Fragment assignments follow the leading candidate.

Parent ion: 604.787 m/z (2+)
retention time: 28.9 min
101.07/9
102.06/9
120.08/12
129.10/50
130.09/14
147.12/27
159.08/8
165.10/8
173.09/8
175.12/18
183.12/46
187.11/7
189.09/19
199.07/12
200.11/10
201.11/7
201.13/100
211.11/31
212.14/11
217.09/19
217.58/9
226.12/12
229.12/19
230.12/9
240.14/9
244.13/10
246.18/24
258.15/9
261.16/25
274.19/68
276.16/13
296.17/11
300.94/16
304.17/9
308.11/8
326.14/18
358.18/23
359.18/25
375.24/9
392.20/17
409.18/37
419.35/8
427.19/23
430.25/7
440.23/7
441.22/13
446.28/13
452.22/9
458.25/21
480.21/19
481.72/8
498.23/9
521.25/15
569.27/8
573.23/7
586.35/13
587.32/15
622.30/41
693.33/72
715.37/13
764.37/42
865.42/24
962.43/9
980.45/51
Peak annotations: y1 (147.12), y2 (261.16), y3 (392.20), y4 (521.25), y5 (622.30), y6 (693.33), y7 (764.37), y8 (865.42), y9 (980.45), b2 (229.12), y1-H2O (129.10), y1-NH3 (130.09), y2-NH3 (244.13), y9-H2O 2+ (481.72), b2-H2O (211.11), b3-H2O (326.14), b4-H2O (427.19), b5-H2O (498.23), b6-H2O (569.27), a1 (102.06), a2 (201.13), int(TA) (173.09), int(DT-CO) (189.09), int(DT-H2O) (199.07), int(DT) (217.09)
Rank 1: EVDTAATEMNK
Reliability: 99%
Alternative assignments: none
PTMs: none | Elemental formula: C48H81N13O21S | Calculated mass: 1207.5391 Da | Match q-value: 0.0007

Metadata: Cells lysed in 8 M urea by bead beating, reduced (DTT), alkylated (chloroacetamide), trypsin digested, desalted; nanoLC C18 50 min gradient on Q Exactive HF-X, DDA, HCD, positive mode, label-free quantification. Recorded for this sample: material: bacterial cells; medium: meat simulation medium; time: exponential growth phase. The protease here was trypsin. Fragment spectra were generated by HCD and measured on Q Exactive HF-X.